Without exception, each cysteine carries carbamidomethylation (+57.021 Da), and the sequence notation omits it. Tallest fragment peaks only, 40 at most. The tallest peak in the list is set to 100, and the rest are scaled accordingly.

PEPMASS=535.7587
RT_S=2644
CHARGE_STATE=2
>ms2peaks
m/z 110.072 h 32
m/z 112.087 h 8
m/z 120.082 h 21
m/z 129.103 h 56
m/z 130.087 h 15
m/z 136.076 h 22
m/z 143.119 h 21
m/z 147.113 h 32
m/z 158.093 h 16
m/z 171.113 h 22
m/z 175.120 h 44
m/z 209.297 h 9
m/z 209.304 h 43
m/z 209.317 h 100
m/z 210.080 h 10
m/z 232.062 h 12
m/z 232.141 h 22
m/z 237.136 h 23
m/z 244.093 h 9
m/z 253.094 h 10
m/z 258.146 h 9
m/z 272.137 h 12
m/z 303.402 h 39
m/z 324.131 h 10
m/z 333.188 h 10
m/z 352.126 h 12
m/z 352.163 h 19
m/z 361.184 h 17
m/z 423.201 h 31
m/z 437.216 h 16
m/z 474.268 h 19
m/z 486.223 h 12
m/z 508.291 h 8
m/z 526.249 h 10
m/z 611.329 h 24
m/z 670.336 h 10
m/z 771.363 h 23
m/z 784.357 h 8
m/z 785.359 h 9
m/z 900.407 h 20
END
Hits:
  VAECHLEGR (99%)
Molecular formula: C43H71N15O15S
Calculated mass: 1069.4975 Da
Cleavages seen: 8 of 8
Peptide ends: one end was not made by the enzyme
Order not shown by the fragments: none
Assignments: 175.12 (y1), 232.14 (y2), 361.18 (y3), 474.27 (y4), 611.33 (y5), 771.36 (y6), 900.41 (y7), 486.22 (y8^2+), 171.11 (b2), 158.09 (y1-17), 143.12 (a2), 437.22 (HLEG internal), 110.07 (Imm-H), 112.09 (Imm-R-17)

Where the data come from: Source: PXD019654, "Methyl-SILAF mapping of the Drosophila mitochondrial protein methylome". Sample organism: Drosophila melanogaster. The proteins underwent trypsin digestion. Dissociation method: HCD.